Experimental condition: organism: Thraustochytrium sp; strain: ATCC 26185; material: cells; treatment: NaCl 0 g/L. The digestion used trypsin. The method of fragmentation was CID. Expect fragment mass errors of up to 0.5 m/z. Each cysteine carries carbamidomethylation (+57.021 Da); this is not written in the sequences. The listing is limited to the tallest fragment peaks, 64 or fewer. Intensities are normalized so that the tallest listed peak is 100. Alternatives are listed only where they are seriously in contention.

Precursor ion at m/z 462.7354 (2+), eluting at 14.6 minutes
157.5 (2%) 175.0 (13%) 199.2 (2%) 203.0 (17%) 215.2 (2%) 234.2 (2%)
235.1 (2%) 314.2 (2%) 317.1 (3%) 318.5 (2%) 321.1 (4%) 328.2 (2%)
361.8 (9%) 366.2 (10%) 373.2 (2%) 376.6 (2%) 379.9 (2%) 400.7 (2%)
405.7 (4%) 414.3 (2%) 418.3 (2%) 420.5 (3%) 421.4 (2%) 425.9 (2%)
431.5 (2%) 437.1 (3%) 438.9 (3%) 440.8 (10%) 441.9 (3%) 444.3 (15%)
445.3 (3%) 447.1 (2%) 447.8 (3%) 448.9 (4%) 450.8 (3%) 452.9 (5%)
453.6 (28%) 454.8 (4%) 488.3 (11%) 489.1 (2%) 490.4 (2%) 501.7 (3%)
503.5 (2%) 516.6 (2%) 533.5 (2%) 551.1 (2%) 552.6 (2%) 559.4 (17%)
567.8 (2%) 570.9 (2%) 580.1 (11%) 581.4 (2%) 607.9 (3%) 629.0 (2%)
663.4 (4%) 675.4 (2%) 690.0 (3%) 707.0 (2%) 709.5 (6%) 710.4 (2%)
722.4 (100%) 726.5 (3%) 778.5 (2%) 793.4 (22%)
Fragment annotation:
y(7): 722.4
precursor-18^2: 453.6
y(8): 793.4
b(2): 203.0
y(6): 559.4
a(2): 175.0
y(5): 488.3
b(3): 366.2
y(7)^2: 361.8
b(4): 437.1
y(3): 317.1
Proposed sequence: MAYANGVAK
Chance of being right: 99%
Alternative assignments: n/a
Calculated mass: 923.4535 Da; Error: +3.0 ppm; Bond coverage: 5 of 8; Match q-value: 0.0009; Order not shown by the fragments: N5-G6, V7-K9